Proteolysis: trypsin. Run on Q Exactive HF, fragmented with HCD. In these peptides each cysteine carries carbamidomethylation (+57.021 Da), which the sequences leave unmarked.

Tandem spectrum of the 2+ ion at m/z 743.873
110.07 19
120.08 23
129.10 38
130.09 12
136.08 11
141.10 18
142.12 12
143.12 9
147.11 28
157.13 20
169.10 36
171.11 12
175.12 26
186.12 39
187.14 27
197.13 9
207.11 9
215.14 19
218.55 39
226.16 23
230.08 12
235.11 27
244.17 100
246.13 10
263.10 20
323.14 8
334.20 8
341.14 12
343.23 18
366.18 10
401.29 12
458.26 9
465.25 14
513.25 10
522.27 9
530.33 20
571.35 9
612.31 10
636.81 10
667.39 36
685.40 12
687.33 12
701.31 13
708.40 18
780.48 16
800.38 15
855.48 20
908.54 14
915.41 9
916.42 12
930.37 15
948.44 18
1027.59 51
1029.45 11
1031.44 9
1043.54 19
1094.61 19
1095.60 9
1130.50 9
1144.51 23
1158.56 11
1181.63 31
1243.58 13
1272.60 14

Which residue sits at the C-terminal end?
K (lysine).

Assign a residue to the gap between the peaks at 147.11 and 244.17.
The distance between the peaks is 97.06, which fits the residue mass of proline (P), 97.05.

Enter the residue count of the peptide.
It has 13 residues.

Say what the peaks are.
m/z 147.11: y1
m/z 244.17: y2
m/z 343.23: y3
m/z 458.26: y4
m/z 571.35: y5
m/z 708.40: y6
m/z 855.48: y7
m/z 1043.54: y9
m/z 522.27: y9^2+
m/z 1158.56: y10
m/z 1272.60: y11
m/z 636.81: y11^2+
m/z 687.33: y12^2+
m/z 215.14: b2
m/z 1144.51: b10
m/z 1243.58: b11
m/z 129.10: y1-H2O
m/z 130.09: y1-NH3
m/z 226.16: y2-H2O
m/z 197.13: b2-H2O
m/z 187.14: a2
m/z 366.18: internal HLD
m/z 465.25: internal HLDV
m/z 513.25: internal FHLD
m/z 110.07: imm(H)
m/z 120.08: imm(F)

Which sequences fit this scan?
LTNDGMFHLDVPK
Assignment confidence: 99%
Other candidates: none close